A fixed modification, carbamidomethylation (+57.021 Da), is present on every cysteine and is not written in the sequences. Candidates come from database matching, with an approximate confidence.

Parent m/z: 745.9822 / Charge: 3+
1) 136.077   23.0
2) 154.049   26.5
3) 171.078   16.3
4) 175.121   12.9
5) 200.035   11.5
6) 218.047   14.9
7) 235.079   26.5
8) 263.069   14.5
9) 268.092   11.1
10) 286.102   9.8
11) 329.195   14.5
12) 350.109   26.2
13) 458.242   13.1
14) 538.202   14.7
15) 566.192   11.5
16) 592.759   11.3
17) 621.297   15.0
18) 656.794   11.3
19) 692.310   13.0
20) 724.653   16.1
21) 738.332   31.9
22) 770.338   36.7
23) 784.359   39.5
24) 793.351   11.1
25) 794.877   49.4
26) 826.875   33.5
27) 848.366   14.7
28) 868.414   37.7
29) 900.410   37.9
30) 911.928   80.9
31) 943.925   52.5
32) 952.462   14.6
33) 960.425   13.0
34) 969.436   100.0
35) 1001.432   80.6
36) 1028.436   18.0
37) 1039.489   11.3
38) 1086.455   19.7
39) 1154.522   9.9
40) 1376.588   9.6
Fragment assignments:
175.121: y1
848.366: y6
1376.588: y10
770.338: y11^2
826.875: y12^2
900.410: y13^2
943.925: y14^2
1001.432: y15^2
235.079: b2
329.195: y3-CH4SO
1028.436: y8-CH4SO
538.202: y8-NH3^2
738.332: y11-CH4SO^2
794.877: y12-CH4SO^2
868.414: y13-CH4SO^2
911.928: y14-CH4SO^2
969.436: y15-CH4SO^2
171.078: b2-CH4SO
286.102: b3-CH4SO
566.192: b5-H2O
724.653: prec-CH4SO^3
136.077: imm(Y)
ID: SM(ox)DSFLYQREDYYEAM(ox)R
Estimated probability: 0.99
Mass error: -0.0 ppm
Explained intensity: 72%
Cleavages seen: 8 of 16
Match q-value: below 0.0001
Neutral mass: 2234.925 Da
Residues whose order the peaks leave open: S1-M2, Q8-D11, Y12-M16

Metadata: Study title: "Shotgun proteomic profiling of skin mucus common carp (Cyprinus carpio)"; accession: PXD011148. Sample species: Cyprinus carpio. Mucus solubilized in urea/thiourea/CHAPS lysis buffer, sonicated; 1D SDS-PAGE, silver staining, in-gel trypsin digestion; nano-LC on a 25 cm PepMap C18 column, TripleTOF 5600+ with IDA library runs and SWATH quantification. Conditions of this sample: material: skin mucus; treatment: Ichthyophthirius multifiliis exposure by cohabitation; time: 9 days post-exposure; group: exposed 9 days. Proteolysis was carried out with trypsin. Which instrument? TripleTOF 5600.